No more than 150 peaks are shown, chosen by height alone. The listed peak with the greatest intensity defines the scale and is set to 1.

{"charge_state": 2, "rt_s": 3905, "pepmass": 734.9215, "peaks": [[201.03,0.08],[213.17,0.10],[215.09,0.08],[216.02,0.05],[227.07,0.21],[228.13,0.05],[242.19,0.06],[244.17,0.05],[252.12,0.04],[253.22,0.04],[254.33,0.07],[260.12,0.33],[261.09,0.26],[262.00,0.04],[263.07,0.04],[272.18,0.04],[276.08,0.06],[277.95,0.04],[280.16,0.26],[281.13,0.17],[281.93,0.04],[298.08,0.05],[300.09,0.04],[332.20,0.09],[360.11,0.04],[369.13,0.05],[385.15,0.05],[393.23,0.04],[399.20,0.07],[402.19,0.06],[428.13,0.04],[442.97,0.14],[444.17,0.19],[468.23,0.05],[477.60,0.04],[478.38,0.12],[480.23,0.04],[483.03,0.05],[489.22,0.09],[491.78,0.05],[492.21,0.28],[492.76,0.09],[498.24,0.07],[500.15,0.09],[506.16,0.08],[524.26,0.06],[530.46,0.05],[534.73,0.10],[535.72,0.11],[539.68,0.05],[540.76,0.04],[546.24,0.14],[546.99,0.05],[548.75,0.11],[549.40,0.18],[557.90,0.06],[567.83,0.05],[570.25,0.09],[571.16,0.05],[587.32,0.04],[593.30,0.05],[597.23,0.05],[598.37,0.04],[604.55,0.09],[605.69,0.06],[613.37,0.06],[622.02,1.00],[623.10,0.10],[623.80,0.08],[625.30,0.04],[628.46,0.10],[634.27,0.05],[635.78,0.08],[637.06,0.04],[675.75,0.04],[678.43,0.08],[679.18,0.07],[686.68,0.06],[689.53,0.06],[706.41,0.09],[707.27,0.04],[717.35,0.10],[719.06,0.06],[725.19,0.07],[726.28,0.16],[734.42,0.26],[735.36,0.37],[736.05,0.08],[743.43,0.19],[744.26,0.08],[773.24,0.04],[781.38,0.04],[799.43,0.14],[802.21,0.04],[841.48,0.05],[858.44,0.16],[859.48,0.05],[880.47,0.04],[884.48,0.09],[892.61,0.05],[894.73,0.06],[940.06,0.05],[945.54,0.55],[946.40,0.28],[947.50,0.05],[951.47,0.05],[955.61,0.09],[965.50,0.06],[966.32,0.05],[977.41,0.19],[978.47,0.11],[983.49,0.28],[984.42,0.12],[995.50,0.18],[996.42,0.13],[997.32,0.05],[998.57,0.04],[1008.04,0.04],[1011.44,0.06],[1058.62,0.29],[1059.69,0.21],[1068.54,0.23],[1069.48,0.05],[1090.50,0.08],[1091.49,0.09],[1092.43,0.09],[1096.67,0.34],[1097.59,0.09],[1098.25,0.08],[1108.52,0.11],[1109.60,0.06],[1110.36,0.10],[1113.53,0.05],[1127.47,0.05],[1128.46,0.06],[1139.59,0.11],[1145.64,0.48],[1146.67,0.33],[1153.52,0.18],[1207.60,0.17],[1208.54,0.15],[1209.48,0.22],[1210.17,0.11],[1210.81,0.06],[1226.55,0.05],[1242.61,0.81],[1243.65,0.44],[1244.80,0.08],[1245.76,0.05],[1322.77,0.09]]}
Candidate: ILPSLSDDRLVIQ
Estimated confidence: near certain, 99%
Mods: none
Calculated monoisotopic mass: 1467.8297 Da
Error: -0.8 ppm
Share of listed intensity explained: 35%
Species: Arabidopsis thaliana
Neutral mass: 1467.828 Da
Termini: one end was not made by the enzyme
What each peak is:
b2	227.07
y2	260.12
b4-H2O	393.23
b5	524.26
b6-H2O	593.30
y11²⁺	622.02
y5	628.46
y6	743.43
y6+i	744.26
y7	858.44
y7+i	859.48
y8	945.54
y8+i	946.40
y9	1058.62
y9+i	1059.69
b10-H2O	1092.43
y10	1145.64
y10+i	1146.67
b11	1209.48
y11	1242.61
y11+i	1243.65
b12	1322.77

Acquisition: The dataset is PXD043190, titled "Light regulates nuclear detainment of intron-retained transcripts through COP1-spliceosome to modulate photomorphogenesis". The specimen is from Arabidopsis thaliana. Experimental condition: genotype: DCS6 overexpression (YFP tag); treatment: immunoprecipitation bait DCS6 (YFP tag). Enzymatic digestion was performed using trypsin. Recorded with HCD fragmentation (instrument: Orbitrap Fusion). MS2 resolution: low (0.5 m/z tolerance).